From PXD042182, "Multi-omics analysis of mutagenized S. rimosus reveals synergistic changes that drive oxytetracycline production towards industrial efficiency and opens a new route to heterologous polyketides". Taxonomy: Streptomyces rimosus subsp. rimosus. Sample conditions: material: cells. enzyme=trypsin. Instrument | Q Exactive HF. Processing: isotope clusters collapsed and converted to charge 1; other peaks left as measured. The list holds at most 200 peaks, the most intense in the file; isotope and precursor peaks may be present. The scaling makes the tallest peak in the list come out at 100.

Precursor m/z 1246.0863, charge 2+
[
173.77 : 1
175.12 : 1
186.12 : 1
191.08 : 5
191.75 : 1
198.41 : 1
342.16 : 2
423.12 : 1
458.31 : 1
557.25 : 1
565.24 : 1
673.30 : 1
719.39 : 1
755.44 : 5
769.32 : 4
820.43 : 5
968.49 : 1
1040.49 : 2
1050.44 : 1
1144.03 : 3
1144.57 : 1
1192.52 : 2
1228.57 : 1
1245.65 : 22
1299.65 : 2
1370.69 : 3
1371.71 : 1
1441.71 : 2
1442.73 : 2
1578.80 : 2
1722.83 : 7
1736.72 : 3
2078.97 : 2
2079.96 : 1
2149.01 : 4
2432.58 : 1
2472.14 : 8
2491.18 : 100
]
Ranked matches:
1. FGHASGPDGSHAAGSEAAEPAEAVLR, fairly high, 90%
PTMs: none | Theoretical neutral mass: 2490.1524 Da | Backbone bonds with an ion: 12 of 25 | Source protein: Transcriptional regulatory protein CseB (cseB, A0ABY3Z180) | Taxon: Streptomyces rimosus | Observed mass: 2490.158 Da | Order not fixed by the main ion series: F1-G2, S5-G6, P7-D8, G9-S10, G14-E19, P20-E22, A23-L25
Assignments: 175.12 [y1]; 458.31 [y4]; 755.44 [y7]; 1299.65 [y13]; 1370.69 [y14]; 1441.71 [y15]; 1578.80 [y16]; 1722.83 [y18]; 2078.97 [y22]; 1144.03 [y24(2+)]; 342.16 [b3]; 557.25 [b6]; 769.32 [b8]; 1050.44 [b11]; 1192.52 [b13]; 1736.72 [b19]